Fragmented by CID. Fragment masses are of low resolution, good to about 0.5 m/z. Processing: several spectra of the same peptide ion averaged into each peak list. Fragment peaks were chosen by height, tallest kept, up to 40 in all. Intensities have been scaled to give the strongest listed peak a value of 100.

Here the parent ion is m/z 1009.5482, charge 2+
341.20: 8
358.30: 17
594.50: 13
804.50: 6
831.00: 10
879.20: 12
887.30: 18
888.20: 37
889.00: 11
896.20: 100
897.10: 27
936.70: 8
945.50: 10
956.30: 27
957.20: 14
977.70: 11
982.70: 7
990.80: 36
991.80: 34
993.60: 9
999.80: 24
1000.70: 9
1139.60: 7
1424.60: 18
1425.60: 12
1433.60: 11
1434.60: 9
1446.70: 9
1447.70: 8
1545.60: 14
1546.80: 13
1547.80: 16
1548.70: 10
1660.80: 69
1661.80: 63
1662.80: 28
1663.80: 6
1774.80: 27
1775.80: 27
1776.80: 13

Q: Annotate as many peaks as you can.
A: y3 +NPK 358.30 | y8 879.20 | y13 1424.60 | y16++ +PIR 896.20 | b5 594.50 | b7 +PI 804.50 | b10 +GMF 1139.60 | b13 +SGY 1446.70 | b14 +V 1545.60 | b15 +D 1660.80 | b15++ 831.00 | b16 +N 1774.80 | b16++ 888.20 | b17++ +P 936.70 | y3-NH3 341.20 | y13 M+1 1425.60 | b13 M+1 1447.70 | b15 M+1 1661.80 | b16 M+1 1775.80

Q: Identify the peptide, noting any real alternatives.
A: VKPIRPIGMFSGYVDNPK
Chance of being right: 99%

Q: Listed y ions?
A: y3, y8, y13 and y16.

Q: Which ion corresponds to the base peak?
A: Peak m/z 896.20 -> y16++: the last 16 residues (PIRPIGMFSGYVDNPK), charge 2+.

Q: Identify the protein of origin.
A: Acyl-coenzyme A synthetase ACSM2, mitochondrial (Acsm2, O70490), residues 414 to 431.

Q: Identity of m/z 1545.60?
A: m/z 1545.60: b14, the first 14 residues (VKPIRPIGMFSGYV), charge 1+.